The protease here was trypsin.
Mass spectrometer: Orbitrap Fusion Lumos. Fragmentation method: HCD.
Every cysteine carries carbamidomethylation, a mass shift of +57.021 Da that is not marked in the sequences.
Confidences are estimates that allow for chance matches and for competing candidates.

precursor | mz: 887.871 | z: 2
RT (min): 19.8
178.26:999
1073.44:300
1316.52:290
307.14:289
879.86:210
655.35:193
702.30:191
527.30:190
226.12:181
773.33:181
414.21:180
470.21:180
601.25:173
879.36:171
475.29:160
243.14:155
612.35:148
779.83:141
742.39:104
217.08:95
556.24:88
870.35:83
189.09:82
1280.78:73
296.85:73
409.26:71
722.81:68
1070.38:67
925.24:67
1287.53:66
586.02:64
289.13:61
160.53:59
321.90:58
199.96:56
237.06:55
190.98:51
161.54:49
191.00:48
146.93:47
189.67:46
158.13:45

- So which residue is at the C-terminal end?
  That is lysine (K).

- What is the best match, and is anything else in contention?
  SENKNEGQDATMYCK
Posterior probability: 99%
Also possible: none

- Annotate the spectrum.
  307.14 is y_2 | 470.21 is y_3 | 601.25 is y_4 | 773.33 is y_6 | 1316.52 is y_11 | 722.81 is y_12++ | 779.83 is y_13++ | 217.08 is b_2 | 702.30 is b_6 | 1073.44 is b_10 | 289.13 is y_2-H2O | 556.24 is b_5-NH3 | 1287.53 is b_12-H2O | 189.09 is a_2 | 879.36 is precursor-NH3++ | 243.14 is internal NK | 879.86 is precursor-NH3++ iso1